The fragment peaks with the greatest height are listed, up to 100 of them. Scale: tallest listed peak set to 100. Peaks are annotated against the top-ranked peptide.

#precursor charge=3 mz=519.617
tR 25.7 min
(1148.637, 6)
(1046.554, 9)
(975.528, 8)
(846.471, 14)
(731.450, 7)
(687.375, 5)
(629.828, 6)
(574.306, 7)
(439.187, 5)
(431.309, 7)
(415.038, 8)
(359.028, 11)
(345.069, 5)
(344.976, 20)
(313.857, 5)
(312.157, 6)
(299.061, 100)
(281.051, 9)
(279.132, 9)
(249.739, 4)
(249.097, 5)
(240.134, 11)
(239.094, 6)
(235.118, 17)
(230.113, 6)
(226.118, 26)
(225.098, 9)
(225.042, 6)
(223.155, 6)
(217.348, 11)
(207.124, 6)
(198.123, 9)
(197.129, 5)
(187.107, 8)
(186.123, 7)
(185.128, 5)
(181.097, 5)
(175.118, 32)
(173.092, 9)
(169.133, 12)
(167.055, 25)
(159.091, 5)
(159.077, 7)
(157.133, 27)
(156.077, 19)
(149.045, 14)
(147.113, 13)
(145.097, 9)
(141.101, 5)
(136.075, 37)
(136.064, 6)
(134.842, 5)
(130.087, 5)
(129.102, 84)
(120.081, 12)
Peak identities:
- 157.13: a2+
- 175.12: y1+
- 185.13: b2+
- 431.31: y3+
- 574.31: y10++
- 629.83: y11-NH3++
- 731.45: y6+
- 846.47: y7+
- 975.53: y8+
- 1046.55: y9+
Possible sequences:
- ALPQTAEDATQKKR | 99%
Observed mass: 1555.829 Da
Order taken from the database: A1-L2, P3-Q4, A9-Q11

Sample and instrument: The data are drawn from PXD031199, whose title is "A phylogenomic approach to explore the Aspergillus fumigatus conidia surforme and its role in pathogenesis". The sample: material: conidial surface peptides (trypsin shaving); medium: potato dextrose agar. Protease: trypsin. Spectrometer: Q Exactive HF.